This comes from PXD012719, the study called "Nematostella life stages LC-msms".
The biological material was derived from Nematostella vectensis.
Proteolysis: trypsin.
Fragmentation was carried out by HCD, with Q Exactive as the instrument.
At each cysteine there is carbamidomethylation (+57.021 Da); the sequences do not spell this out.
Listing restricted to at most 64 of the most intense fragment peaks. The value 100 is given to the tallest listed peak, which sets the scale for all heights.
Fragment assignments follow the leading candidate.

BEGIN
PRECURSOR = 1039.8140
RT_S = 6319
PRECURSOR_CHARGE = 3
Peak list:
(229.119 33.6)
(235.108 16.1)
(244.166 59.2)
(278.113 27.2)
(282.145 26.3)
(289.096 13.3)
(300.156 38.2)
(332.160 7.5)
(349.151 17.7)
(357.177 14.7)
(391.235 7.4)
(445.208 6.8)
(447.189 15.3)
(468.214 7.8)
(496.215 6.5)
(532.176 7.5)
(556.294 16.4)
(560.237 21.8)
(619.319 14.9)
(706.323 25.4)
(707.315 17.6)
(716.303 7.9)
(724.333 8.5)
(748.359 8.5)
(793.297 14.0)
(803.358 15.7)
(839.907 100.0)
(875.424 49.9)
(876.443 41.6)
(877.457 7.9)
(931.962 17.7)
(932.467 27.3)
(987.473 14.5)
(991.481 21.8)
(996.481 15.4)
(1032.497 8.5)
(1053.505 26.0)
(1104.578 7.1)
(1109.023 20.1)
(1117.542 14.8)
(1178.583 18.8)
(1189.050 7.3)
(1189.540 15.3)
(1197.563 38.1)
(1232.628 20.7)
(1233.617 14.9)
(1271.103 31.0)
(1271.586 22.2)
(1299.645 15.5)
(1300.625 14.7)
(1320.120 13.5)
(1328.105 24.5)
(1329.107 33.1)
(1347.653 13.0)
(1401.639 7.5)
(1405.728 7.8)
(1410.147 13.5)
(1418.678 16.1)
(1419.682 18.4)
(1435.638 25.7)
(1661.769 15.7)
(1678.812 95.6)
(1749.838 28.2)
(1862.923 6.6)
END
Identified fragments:
244.166	y2 +PK
391.235	y3 +F
619.319	y5 +NN
748.359	y6 +E
876.443	y7 +K
991.481	y8 +D
1104.578	y9 +I
1232.628	y10 +Q
1347.653	y11 +D
1418.678	y12 +A
1678.812	y14 +PY
839.907	y14²⁺
1749.838	y15 +A
875.424	y15²⁺
1862.923	y16 +L
931.962	y16²⁺
996.481	y17²⁺ +E
1053.505	y18²⁺ +N
1117.542	y19²⁺ +Q
1197.563	y20²⁺ +C
1271.103	y21²⁺ +F
1328.105	y22²⁺ +N
229.119	b2 +EV
300.156	b3 +A
724.333	b6 +YNF
1401.639	y12-NH3
1661.769	y14-NH3
987.473	y17-H2O²⁺
1109.023	y19-NH3²⁺
1189.050	y20-NH3²⁺
282.145	b3-H2O
445.208	b4-H2O
560.237	b5-NH3
706.323	b6-H2O
707.315	b6-NH3
235.108	internal AY
278.113	internal YN
289.096	internal CQ
332.160	internal APY
349.151	internal AYN
357.177	internal NEL
447.189	internal PYAD
932.467	y16²⁺+i
1419.682	y12+i
First choice: EVAYNFCQNELAPYADQIDKENNFPK
Posterior probability: 0.99
Mods: only the fixed ones
Elemental formula: C138H201N35O46S
Calculated mass: 3116.4186 Da
Precursor mass error: +0.5 ppm
Backbone bonds with an ion: 21 of 25
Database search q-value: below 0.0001
From protein: Isovaleryl-CoA dehydrogenase, mitochondrial (NEMVEDRAFT_v1g194219, A7SWC2)
Precursor neutral mass: 3116.420 Da
Order not shown by the fragments: E1-V2, P13-Y14, P25-K26